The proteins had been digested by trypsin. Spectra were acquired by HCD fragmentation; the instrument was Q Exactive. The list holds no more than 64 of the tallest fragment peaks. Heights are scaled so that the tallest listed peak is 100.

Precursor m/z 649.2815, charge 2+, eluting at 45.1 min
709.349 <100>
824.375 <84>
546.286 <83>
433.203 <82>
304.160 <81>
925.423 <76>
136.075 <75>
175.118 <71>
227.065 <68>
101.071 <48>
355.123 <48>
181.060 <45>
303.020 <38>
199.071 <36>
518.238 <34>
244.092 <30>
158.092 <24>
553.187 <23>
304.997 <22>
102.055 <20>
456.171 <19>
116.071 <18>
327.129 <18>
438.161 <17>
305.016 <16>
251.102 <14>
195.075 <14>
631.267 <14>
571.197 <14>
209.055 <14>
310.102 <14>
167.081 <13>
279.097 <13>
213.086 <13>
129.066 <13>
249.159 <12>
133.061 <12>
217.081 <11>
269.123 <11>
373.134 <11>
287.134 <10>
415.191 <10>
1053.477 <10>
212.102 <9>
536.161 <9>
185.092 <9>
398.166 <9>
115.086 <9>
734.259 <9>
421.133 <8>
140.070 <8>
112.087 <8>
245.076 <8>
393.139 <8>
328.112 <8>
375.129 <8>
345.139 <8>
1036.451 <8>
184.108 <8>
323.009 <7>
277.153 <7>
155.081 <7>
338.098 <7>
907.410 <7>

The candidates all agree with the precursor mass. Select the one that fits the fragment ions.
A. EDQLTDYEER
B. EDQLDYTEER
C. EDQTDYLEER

The answer is C, EDQTDYLEER.

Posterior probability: 0.99
Labelled peaks:
101.071 → Q immonium
102.055 → a_1
112.087 → R-NH3 immonium
136.075 → Y immonium
158.092 → y_1-NH3
175.118 → y_1
217.081 → a_2
227.065 → b_2-H2O
244.092 → internal DQ
245.076 → b_2
249.159 → internal YL-CO
251.102 → internal DY-CO
277.153 → internal YL
279.097 → internal DY
287.134 → y_2-NH3
304.160 → y_2
345.139 → a_3
355.123 → b_3-H2O
373.134 → b_3
415.191 → y_3-H2O
433.203 → y_3
456.171 → b_4-H2O
518.238 → y_8-H2O++
546.286 → y_4
571.197 → b_5-H2O
709.349 → y_5
734.259 → b_6-H2O
824.375 → y_6
907.410 → y_7-H2O
925.423 → y_7
1036.451 → y_8-NH3
1053.477 → y_8